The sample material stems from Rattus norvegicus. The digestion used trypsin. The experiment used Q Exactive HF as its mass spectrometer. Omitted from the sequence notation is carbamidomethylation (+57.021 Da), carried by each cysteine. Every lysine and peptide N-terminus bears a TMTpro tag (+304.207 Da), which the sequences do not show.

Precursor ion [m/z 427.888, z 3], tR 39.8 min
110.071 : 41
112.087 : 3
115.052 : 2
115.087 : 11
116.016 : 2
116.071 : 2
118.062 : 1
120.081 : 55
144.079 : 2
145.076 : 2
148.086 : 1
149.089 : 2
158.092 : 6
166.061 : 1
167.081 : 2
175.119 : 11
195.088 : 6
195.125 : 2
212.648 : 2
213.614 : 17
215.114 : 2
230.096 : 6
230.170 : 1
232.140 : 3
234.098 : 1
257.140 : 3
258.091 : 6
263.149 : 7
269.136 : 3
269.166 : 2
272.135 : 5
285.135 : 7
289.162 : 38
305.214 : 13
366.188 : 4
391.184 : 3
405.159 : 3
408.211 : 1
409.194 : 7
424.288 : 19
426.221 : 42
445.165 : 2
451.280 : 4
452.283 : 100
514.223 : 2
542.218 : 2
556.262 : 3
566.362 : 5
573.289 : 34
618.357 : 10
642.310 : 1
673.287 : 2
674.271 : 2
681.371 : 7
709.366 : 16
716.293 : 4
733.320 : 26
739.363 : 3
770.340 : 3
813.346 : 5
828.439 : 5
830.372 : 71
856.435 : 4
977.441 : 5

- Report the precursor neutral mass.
  Computed: 1280.642 Da. Method: (m/z − 1.00728) × 3.

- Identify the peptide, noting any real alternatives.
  {"FPCFHGGR": "99%"}

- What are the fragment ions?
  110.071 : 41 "imm H"
112.087 : 3 "imm R-NH3"
115.052 : 2 "?"
115.087 : 11 "?"
116.016 : 2 "?"
116.071 : 2 "?"
118.062 : 1 "?"
120.081 : 55 "imm F"
144.079 : 2 "?"
145.076 : 2 "?"
148.086 : 1 "?"
149.089 : 2 "?"
158.092 : 6 "y1-NH3"
166.061 : 1 "?"
167.081 : 2 "?"
175.119 : 11 "y1"
195.088 : 6 "internal-HG"
195.125 : 2 "?"
212.648 : 2 "?"
213.614 : 17 "y4^2"
215.114 : 2 "y2-NH3"
230.096 : 6 "internal-PC-CO"
230.170 : 1 "?"
232.140 : 3 "y2"
234.098 : 1 "?"
257.140 : 3 "internal-FH-CO"
258.091 : 6 "internal-PC"
263.149 : 7 "?"
269.136 : 3 "?"
269.166 : 2 "?"
272.135 : 5 "y3-NH3"
285.135 : 7 "internal-FH"
289.162 : 38 "y3"
305.214 : 13 "tag ion"
366.188 : 4 "?"
391.184 : 3 "?"
405.159 : 3 "internal-PCF"
408.211 : 1 "y4-H2O"
409.194 : 7 "y4-NH3"
424.288 : 19 "a1"
426.221 : 42 "y4"
445.165 : 2 "internal-CFH"
451.280 : 4 "?"
452.283 : 100 "b1"
514.223 : 2 "?"
542.218 : 2 "internal-PCFH"
556.262 : 3 "y5-NH3"
566.362 : 5 "?"
573.289 : 34 "y5"
618.357 : 10 "?"
642.310 : 1 "?"
673.287 : 2 "?"
674.271 : 2 "?"
681.371 : 7 "a3"
709.366 : 16 "b3"
716.293 : 4 "y6-NH3"
733.320 : 26 "y6"
739.363 : 3 "?"
770.340 : 3 "?"
813.346 : 5 "y7-NH3"
828.439 : 5 "a4"
830.372 : 71 "y7"
856.435 : 4 "b4"
977.441 : 5 "?"

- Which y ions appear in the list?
  y1, y2, y3, y4, y5, y6 and y7.

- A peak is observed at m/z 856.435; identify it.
  For m/z 856.435, the assignment is b4: the first 4 residues (FPCF), charge 1+.